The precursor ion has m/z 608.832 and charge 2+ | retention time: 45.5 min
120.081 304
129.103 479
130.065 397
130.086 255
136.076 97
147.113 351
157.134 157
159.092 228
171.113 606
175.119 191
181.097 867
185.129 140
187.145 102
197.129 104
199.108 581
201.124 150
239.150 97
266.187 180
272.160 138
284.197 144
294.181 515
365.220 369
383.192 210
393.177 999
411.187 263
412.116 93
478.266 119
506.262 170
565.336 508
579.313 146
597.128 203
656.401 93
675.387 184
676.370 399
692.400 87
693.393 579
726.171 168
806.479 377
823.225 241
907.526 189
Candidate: (-17.03)-QTPTIQSLAFK
Conf.: 0.99
PTMs: cyclisation to pyroglutamate on the N-terminus
Calculated mass: 1215.6499 Da
Intensity explained: 77%
Backbone bonds with an ion: 7 of 10
From protein: Adhesion G-protein coupled receptor G5 (ADGRG5, Q8IZF4)
Protein positions: 69-79
Peak assignments: 147.11 -> y1; 294.18 -> y2; 365.22 -> y3; 565.34 -> y5; 693.39 -> y6; 806.48 -> y7; 907.53 -> y8; 411.19 -> b4; 129.10 -> y1-H2O; 130.09 -> y1-NH3; 675.39 -> y6-H2O; 676.37 -> y6-NH3; 393.18 -> b4-H2O; 506.26 -> b5-H2O; 383.19 -> a4; 157.13 -> int. LA-CO; 171.11 -> int. TP-CO; 181.10 -> int. TP-H2O; 185.13 -> int. LA; 199.11 -> int. TP; 201.12 -> int. SL; 272.16 -> int. SLA; 120.08 -> imm F

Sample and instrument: Biological source: Homo sapiens. Method used for fragmentation: HCD.